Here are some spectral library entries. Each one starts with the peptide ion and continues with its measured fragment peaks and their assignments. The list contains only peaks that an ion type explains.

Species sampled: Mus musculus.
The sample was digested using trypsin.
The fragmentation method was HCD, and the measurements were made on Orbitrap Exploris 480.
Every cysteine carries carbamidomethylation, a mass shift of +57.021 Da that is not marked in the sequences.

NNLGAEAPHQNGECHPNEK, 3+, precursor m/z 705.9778
m=1446.617 i=0.191 [y12+]
m=1349.563 i=0.099 [y11+]
m=1212.509 i=0.142 [y10+]
m=1195.482 i=0.157 [y10-NH3+]
m=1084.447 i=0.246 [y9+]
m=970.402 i=0.118 [y8+]
m=944.425 i=0.133 [y17++]
m=887.882 i=0.583 [y16++]
m=879.374 i=0.155 [y16-NH3++]
m=878.879 i=0.060 [y16-H2O++]
m=859.371 i=0.131 [y15++]
m=823.847 i=0.138 [y14++]
m=784.339 i=0.106 [y6+]
m=759.331 i=0.186 [y13++]
m=723.811 i=0.667 [y12++]
m=715.299 i=0.142 [y12-NH3++]
m=714.810 i=0.082 [y12-H2O++]
m=675.286 i=0.273 [y11++]
m=666.772 i=0.060 [y11-NH3++]
m=624.311 i=0.095 [y5+]
m=487.251 i=0.780 [y4+]
m=390.198 i=0.076 [y3+]
m=382.171 i=0.074 [b4-NH3+]
m=363.176 i=0.066 [int PHQ]
m=342.177 i=0.253 [b3+]
m=341.145 i=0.102 [int PNE]
m=329.145 i=0.063 [int GAEA]
m=325.150 i=0.142 [b3-NH3+]
m=258.108 i=0.145 [int GAE]
m=235.118 i=0.204 [int PH]
m=229.093 i=1.000 [b2+]
m=212.066 i=0.419 [b2-NH3+]
m=201.097 i=0.107 [a2+]
m=147.113 i=0.086 [y1+]
m=129.102 i=0.223 [y1-H2O+]
m=129.066 i=0.107 [int GA]
m=110.071 i=0.161 [H immonium]
Confidence: very strong, 99%

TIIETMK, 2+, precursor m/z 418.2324
m=621.326 i=0.387 [y5+]
m=603.318 i=0.035 [y5-H2O+]
m=508.242 i=0.158 [y4+]
m=490.231 i=0.060 [y4-H2O+]
m=379.201 i=0.198 [y3+]
m=344.181 i=0.146 [int IET]
m=326.171 i=0.073 [int IET-H2O]
m=278.153 i=0.123 [y2+]
m=261.124 i=0.036 [y2-NH3+]
m=243.134 i=0.112 [int IE]
m=215.139 i=0.124 [b2+]
m=197.129 i=0.017 [b2-H2O+]
m=187.144 i=1.000 [a2+]
m=147.113 i=0.172 [y1+]
m=130.086 i=0.085 [y1-NH3+]
m=129.102 i=0.432 [y1-H2O+]
Confidence: very strong, 99%